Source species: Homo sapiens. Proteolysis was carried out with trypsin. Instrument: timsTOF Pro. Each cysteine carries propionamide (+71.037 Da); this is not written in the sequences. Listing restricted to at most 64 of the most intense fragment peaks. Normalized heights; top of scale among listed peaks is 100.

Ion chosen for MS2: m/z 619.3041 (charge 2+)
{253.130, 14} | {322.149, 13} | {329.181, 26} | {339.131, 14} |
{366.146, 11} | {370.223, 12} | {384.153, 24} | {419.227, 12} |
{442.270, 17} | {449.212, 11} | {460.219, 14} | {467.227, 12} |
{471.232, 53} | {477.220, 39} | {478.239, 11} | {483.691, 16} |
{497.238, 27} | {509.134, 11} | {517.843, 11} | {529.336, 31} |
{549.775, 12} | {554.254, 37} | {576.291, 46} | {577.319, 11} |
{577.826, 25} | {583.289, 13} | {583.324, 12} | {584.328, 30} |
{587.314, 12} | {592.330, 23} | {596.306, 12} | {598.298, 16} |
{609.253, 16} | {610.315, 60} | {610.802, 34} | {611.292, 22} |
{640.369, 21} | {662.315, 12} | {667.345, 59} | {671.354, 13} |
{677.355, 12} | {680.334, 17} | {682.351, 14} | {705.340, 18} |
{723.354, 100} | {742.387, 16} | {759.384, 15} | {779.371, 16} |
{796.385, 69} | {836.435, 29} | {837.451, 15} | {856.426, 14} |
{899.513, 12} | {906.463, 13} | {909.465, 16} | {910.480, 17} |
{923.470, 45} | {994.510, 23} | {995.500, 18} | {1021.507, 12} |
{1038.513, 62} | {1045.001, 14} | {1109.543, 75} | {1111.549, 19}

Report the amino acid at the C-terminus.
Histidine (H).

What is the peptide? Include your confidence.
  ENASIFVHSPH (99%)

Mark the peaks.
{"y2": 253.13, "y4": 477.22, "y5": 576.29, "y6": 723.35, "y7": 836.44, "y8": 923.47, "y9": 994.51, "b6": 662.32, "y3-H2O": 322.15, "y6-H2O": 705.34, "b4-H2O": 384.15, "b5-H2O": 497.24, "int(ASIF)": 419.23, "int(FVHS)": 471.23}

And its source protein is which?
Neurobeachin (NBEA, Q8NFP9), residues 464 to 474.

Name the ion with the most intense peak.
The signal at m/z 723.354 is annotated y6: the last 6 residues (FVHSPH), charge 1+.

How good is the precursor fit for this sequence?
The m/z calculates to 619.3016, so the error is +4.0 ppm.